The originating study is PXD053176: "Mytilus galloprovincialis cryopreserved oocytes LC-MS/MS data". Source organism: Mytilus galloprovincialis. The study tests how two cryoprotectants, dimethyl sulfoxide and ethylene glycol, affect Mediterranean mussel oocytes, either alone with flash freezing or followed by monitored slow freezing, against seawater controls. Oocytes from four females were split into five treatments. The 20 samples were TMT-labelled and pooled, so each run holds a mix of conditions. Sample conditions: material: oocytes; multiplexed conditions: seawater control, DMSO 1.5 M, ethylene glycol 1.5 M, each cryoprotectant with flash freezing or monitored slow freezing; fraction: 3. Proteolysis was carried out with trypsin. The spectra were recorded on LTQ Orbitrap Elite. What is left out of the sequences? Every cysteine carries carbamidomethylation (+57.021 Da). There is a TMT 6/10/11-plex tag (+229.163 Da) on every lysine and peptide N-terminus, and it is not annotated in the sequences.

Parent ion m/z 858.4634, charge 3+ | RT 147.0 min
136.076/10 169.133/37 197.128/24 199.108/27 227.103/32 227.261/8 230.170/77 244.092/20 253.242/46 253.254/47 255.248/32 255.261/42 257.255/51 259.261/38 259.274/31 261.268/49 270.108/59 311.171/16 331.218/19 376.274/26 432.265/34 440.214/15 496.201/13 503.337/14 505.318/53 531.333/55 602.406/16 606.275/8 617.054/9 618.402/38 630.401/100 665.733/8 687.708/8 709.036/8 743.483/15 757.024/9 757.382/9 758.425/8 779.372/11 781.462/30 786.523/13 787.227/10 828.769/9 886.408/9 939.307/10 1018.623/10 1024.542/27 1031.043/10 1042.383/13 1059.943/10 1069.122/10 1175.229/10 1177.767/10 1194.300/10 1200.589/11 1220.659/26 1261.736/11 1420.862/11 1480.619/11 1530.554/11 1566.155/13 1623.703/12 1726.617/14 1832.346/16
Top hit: TTVVIDPGDPEPVNEYLEK
How sure: 0.99
Close rivals: none found
Calculated mass: 2572.3678 Da
Backbone bonds with an ion: 11 of 18
Protein's organism: Mytilus galloprovincialis
Labelled peaks:
m/z 136.076: imm Y
m/z 230.170: whole tag
m/z 270.108: internal DPG
m/z 311.171: internal PVN
m/z 331.218: b1
m/z 376.274: y1
m/z 432.265: b2
m/z 440.214: internal EPVN
m/z 496.201: internal PGDPE
m/z 503.337: a3
m/z 505.318: y2
m/z 531.333: b3
m/z 602.406: a4
m/z 618.402: y3
m/z 630.401: b4
m/z 743.483: b5
m/z 781.462: y4
m/z 1024.542: y6
m/z 1220.659: y8